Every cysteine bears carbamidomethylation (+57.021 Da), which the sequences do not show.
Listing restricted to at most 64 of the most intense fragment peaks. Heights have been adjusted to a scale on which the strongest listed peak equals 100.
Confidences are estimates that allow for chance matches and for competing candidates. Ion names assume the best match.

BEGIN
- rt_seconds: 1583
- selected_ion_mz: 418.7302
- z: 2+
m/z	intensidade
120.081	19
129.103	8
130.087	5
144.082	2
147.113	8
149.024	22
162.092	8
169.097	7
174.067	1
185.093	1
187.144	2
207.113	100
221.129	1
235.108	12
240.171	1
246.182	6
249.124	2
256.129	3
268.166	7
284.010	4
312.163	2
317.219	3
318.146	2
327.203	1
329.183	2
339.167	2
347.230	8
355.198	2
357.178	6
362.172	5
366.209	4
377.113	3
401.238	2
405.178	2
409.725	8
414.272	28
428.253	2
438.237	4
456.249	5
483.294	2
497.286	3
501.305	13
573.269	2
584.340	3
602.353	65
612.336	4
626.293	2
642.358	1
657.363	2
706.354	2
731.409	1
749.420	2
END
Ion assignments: 147.113 y1, 246.182 y2, 317.219 y3, 414.272 y4, 501.305 y5, 602.353 y6, 749.420 y7, 235.108 b2, 129.103 y1-18, 130.087 y1-17, 483.294 y5-18, 584.340 y6-18, 731.409 y7-18, 366.209 y7-18^2, 318.146 b3-18, 405.178 b4-18, 573.269 b6-18, 207.113 a2, 409.725 parent-18^2, 169.097 internal PA, 185.093 internal SP, 221.129 internal FT-28, 249.124 internal FT, 256.129 internal SPA, 268.166 internal PAV, 355.198 internal SPAV, 357.178 internal TSPA, 120.081 immonium F
Peptide call: SFTSPAVK [99%]
PTMs: none
Chemical formula: C38H61N9O12
Precursor error: +2.2 ppm
Bonds covered: 7 of 7
Observed mass: 835.446 Da

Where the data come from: Sample source (organism): Homo sapiens. Precursors were fragmented using HCD.